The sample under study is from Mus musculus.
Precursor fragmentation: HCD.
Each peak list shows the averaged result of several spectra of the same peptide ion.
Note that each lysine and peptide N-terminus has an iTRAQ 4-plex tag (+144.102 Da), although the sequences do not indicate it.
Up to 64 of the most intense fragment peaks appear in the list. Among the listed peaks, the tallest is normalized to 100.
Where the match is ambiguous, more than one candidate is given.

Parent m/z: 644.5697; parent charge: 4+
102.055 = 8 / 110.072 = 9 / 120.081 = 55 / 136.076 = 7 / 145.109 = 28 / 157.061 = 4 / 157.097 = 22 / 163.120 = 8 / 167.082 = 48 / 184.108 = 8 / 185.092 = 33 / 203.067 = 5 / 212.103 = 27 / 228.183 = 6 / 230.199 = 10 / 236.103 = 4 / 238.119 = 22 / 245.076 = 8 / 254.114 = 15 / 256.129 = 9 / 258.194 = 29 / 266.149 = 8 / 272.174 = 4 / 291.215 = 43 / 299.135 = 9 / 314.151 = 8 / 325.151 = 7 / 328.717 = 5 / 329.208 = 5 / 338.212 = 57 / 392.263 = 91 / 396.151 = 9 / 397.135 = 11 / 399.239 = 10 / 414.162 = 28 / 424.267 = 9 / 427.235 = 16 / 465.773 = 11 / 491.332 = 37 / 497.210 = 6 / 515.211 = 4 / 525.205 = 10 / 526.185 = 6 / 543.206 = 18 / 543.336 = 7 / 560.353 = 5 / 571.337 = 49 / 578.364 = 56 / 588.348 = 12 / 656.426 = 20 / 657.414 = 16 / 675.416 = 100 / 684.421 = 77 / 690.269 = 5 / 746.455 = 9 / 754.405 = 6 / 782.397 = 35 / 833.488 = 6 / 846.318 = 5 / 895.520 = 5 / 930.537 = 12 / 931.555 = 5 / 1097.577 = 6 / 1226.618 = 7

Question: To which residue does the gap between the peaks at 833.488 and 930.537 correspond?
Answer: Here the gap is 97.049, a match for proline (P) with its residue mass of 97.053.

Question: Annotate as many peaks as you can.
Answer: 291.215 y(1) +K, 392.263 y(2) +T, 491.332 y(3) +V, 578.364 y(4) +S, 675.416 y(5) +P, 338.212 y(5)++, 746.455 y(6) +A, 833.488 y(7) +S, 930.537 y(8) +P, 465.773 y(8)++, 258.194 b(1) +I, 782.397 b(5), 560.353 y(4)-H2O, 329.208 y(5)-H2O++, 424.267 b(3)-H3PO4, 571.337 b(4)-H3PO4, 684.421 b(5)-H3PO4, 895.520 b(7)-H3PO4, 1097.577 b(9)-H3PO4, 1226.618 b(10)-H3PO4, 230.199 a(1), 754.405 a(5), 157.097 int(SP-CO), 167.082 int(SP-H2O), 184.108 int(PN-CO), 185.092 int(SP), 203.067 int(SD), 212.103 int(PN), 238.119 int(PSA-H2O), 245.076 int(DE), 256.129 int(PSA), 299.135 int(PNS), 414.162 int(PNSD), 525.205 int(PS[+79.9663]FL), 543.206 int(PNSDE), 690.269 int(PNSDEF), 102.055 E immonium, 120.081 F immonium, 145.109 tag ion, 931.555 y(8) isotope

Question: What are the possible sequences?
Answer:
#1 IPS[+79.9663]FLPNSDEFSSPSAPSVTK (99%)

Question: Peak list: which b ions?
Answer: b1 and b5.

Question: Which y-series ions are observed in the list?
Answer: y1, y2, y3, y4, y5, y6, y7 and y8.